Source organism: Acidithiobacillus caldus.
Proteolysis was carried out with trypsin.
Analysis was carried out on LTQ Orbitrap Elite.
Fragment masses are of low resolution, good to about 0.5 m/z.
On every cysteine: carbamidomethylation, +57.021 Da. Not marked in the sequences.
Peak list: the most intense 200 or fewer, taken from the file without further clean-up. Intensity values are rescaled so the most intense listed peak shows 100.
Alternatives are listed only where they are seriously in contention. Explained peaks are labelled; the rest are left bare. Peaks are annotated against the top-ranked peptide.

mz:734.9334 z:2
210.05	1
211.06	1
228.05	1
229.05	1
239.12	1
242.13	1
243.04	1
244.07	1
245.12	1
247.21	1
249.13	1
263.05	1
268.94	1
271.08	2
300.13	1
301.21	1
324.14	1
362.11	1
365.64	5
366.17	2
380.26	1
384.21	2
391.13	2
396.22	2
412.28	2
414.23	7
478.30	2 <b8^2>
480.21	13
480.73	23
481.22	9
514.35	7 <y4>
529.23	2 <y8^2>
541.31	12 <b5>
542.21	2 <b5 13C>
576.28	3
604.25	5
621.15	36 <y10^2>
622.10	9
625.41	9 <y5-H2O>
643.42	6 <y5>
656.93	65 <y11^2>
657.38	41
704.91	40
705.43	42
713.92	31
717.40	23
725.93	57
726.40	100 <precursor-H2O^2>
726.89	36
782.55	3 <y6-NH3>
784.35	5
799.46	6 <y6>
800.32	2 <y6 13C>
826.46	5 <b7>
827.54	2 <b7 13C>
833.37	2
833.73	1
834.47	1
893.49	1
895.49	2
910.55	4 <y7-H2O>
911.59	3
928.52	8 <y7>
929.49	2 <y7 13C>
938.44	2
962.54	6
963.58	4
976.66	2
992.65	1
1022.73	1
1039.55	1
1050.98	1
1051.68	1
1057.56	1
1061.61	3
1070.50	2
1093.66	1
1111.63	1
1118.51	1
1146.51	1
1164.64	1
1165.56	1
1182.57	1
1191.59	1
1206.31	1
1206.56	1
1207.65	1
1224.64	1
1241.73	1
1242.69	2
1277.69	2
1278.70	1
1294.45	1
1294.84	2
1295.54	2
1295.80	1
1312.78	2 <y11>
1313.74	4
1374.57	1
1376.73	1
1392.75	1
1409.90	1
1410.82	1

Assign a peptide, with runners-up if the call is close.
RALAEEREILLR
How sure: 99%

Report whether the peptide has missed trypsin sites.
Total missed: 2 (after R1 and R7).

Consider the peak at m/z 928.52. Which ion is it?
At m/z 928.52: y7, corresponding to the last 7 residues (EREILLR), charge 1+.